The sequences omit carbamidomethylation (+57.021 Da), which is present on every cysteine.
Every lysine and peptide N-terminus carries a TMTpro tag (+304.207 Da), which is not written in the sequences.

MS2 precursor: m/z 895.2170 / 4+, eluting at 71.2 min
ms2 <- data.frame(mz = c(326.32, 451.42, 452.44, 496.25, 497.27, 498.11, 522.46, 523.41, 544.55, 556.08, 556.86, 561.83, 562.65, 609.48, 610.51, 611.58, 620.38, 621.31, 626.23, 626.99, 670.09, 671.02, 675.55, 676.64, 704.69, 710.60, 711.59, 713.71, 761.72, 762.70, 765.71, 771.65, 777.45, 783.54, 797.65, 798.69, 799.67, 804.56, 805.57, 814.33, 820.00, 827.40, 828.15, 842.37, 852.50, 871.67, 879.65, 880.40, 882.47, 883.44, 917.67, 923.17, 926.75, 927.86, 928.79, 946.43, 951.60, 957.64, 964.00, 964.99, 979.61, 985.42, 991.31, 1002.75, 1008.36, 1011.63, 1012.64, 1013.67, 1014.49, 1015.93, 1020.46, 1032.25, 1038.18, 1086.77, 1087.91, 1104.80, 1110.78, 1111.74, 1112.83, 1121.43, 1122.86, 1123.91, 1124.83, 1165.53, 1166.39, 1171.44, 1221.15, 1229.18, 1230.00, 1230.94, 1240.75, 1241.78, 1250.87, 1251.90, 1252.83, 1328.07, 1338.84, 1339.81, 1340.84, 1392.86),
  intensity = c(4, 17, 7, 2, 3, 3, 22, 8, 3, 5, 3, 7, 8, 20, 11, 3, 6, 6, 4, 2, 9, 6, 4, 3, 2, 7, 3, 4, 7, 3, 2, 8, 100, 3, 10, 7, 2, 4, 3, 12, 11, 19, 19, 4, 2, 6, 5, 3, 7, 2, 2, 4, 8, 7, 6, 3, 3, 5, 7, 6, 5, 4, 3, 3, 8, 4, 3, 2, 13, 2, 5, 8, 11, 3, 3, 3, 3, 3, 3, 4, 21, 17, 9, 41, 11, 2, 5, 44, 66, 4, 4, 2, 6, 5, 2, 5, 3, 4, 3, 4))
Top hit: CSDNTEVEVSNLENKQPVESTSAK
Estimated probability: 0.99
PTMs: only the fixed ones | Molecular formula: C131[13C]21H252N34[15N]6O55S | Theoretical neutral mass: 3576.8399 Da | Precursor mass error: -0.3 ppm | Intensity explained: 20% | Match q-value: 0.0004 | Precursor neutral mass: 3576.839 Da | Order taken from the database: C1-T5, V7-V9, S10-K15, P17-E19
What each peak is: 451.42: y1, 452.44: y1 13C, 522.46: y2, 523.41: y2 13C, 609.48: y3, 670.09: b9^2+, 710.60: y4, 711.59: y4 13C, 797.65: y5, 882.47: b5, 883.44: b5 13C, 1011.63: b6, 1012.64: b6 13C, 1122.86: y8, 1123.91: y8 13C, 1250.87: y9, 1251.90: y9 13C

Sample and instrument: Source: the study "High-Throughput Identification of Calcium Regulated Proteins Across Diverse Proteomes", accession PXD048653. The sample originates from Homo sapiens. Conditions of this sample: strain: HEK293T; material: cell lysate, soluble fraction after heating; treatment: thermal gradient 42-62 °C (PISA). The protease here was trypsin. Spectra were acquired by CID fragmentation; the instrument was Orbitrap Eclipse. Fragments were measured at unit resolution, so match them within 0.5 m/z.